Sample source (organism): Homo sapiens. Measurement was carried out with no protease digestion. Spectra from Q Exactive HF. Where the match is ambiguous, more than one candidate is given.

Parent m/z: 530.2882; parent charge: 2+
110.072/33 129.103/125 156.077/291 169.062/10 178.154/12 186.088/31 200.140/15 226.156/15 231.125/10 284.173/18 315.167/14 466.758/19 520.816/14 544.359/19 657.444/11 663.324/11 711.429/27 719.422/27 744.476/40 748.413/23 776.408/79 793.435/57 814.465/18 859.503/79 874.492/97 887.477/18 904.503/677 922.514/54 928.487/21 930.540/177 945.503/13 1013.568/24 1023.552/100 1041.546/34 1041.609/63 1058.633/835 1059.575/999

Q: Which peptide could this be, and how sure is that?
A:
  GQYSRALKH (prob. 0.99)

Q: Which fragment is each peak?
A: 156.08 y1, 284.17 y2, 711.43 y6, 874.49 y7, 186.09 b2, 663.32 b6, 776.41 b7, 904.50 b8, 169.06 b2-17, 887.48 b8-17, 748.41 a7, 1059.58 precursor, 110.07 immonium H
Likely co-fragmented peptide: KADSIIRQK, 2+, precursor 529.82. Ions: 200.14 b2, 315.17 b3, 544.36 y4, 657.44 y5, 744.48 y6, 859.50 y7, 930.54 y8